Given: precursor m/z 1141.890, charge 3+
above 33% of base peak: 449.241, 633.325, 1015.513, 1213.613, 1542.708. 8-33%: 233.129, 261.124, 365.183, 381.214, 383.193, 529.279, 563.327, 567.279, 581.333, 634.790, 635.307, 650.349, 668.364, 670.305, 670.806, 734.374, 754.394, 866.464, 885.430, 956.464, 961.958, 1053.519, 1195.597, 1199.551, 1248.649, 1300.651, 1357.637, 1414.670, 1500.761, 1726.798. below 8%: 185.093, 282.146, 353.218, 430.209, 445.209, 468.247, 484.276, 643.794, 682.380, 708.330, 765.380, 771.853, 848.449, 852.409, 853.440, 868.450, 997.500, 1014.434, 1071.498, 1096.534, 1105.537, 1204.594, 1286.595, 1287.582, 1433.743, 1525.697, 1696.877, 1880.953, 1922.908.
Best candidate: VPFGQPGAMADQSAGQPSPVSLSPTPPSTPSPYGL with an M+1 precursor
ID confidence: highly likely, 90%
Modifications: none
Molecular formula: C152H232N38O50S
Calculated monoisotopic mass: 3421.6500 Da
Backbone bonds with an ion: 17 of 34
Protein match: Rho GTPase-activating protein 44 (ARHGAP44, Q17R89)
Organism: Homo sapiens
Precursor neutral mass: 3422.648 Da (M+1 peak)
Order not shown by the fragments: V1-Q5, P6-A8, G15-Q16, P17-S18, P19-V20, S21-L22, P24-T25, P26-S28, P30-S31, P32-L35
Interpreted peaks: 449.241 y4; 633.325 y6; 734.374 y7; 1015.513 y10; 1213.613 y12; 1300.651 y13; 1500.761 y15; 1696.877 y17; 1880.953 y19; 529.279 b5; 754.394 b8; 885.430 b9; 956.464 b10; 1071.498 b11; 1199.551 b12; 1286.595 b13; 1357.637 b14; 1542.708 b16; 1726.798 b18; 1922.908 b20; 997.500 y10-H2O; 1195.597 y12-H2O; 1525.697 b16-NH3; 185.093 internal PS; 233.129 internal PY-CO; 261.124 internal PY; 282.146 internal PSP; 381.214 internal PSPV; 383.193 internal SPTP; 430.209 internal PFGQ; 445.209 internal PSPY; 468.247 internal PSPVS; 484.276 internal PVSLS; 567.279 internal PPSTPS; 581.333 internal PSPVSL

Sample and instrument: In terms of species, the sample is from Homo sapiens. Method used for fragmentation: HCD.